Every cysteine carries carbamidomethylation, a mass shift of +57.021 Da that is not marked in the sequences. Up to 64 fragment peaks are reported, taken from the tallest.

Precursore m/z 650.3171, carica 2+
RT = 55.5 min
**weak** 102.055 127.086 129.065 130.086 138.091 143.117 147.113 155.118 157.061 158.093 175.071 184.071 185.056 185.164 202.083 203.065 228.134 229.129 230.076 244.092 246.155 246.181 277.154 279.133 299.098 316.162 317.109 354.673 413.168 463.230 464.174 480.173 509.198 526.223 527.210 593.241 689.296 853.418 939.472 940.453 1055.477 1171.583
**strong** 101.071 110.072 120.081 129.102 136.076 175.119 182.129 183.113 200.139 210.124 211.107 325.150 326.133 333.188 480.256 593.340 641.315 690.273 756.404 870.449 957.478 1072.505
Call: QVDSNYIFSAR
Confidence in the match: high
Mods: none
Theoretical neutral mass: 1298.6255 Da
Error: -4.5 ppm
Matched intensity: 73%
Cleavages seen: 10 of 10
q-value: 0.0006
Neutral mass: 1298.620 Da
Stretches of unproven order: none
Explained peaks:
- 175.12: y1
- 246.16: y2
- 333.19: y3
- 480.26: y4
- 593.34: y5
- 756.40: y6
- 870.45: y7
- 957.48: y8
- 1072.51: y9
- 1171.58: y10
- 228.13: b2
- 158.09: y1-NH3
- 229.13: y2-NH3
- 316.16: y3-NH3
- 463.23: y4-NH3
- 853.42: y7-NH3
- 939.47: y8-H2O
- 940.45: y8-NH3
- 1055.48: y9-NH3
- 210.12: b2-H2O
- 211.11: b2-NH3
- 325.15: b3-H2O
- 326.13: b3-NH3
- 413.17: b4-NH3
- 526.22: b5-H2O
- 527.21: b5-NH3
- 690.27: b6-NH3
- 101.07: a1
- 200.14: a2
- 641.32: parent-H2O²⁺
- 175.07: internal-DS-CO
- 184.07: internal-SN-H2O
- 185.06: internal-DS-H2O
- 202.08: internal-SN
- 203.07: internal-DS
- 277.15: internal-YI
- 299.10: internal-DSN-H2O
- 317.11: internal-DSN
- 480.17: internal-DSNY
- 120.08: immonium F
- 136.08: immonium Y

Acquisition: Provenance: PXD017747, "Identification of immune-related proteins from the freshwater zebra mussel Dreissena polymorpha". This one is from Dreissena polymorpha. Proteins were subjected to digestion with trypsin. Instrument: Q Exactive HF.